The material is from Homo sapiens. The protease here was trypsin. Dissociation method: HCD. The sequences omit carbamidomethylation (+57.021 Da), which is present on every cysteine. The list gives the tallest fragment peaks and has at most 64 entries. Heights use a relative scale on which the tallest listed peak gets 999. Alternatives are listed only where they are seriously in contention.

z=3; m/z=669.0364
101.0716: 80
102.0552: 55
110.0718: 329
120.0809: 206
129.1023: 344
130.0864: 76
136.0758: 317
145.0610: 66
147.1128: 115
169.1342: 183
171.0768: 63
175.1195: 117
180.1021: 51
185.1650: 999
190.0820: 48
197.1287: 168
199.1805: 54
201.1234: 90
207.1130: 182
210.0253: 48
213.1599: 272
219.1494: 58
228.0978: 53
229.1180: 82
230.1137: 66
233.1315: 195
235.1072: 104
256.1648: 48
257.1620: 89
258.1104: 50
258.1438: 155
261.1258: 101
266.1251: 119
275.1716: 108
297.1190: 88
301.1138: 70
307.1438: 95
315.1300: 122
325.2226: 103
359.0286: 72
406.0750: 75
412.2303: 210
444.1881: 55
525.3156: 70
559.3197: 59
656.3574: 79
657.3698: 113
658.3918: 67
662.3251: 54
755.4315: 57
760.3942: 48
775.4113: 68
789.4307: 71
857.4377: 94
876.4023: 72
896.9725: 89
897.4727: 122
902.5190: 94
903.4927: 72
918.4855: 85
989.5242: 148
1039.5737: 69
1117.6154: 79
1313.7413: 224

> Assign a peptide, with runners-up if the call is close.
IVGSTSFPVKAYVMLHQK
How sure: very high
Close rivals: -

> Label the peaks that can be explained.
147.1128,y1
275.1716,y2
412.2303,y3
525.3156,y4
656.3574,y5
755.4315,y6
918.4855,y7
989.5242,y8
1117.6154,y9
559.3197,y9^2
1313.7413,y11
657.3698,y11^2
896.9725,y16^2
213.1599,b2
129.1023,y1-H2O
130.0864,y1-NH3
257.1620,y2-H2O
258.1438,y2-NH3
185.1650,a2
145.0610,internal-GS
169.1342,internal-PV-CO
197.1287,internal-PV
207.1130,internal-SF-CO
235.1072,internal-SF
266.1251,internal-HQ
325.2226,internal-PVK
658.3918,internal-PVKAYV
101.0716,immonium Q
110.0718,immonium H
120.0809,immonium F
136.0758,immonium Y
897.4727,y16^2 isotope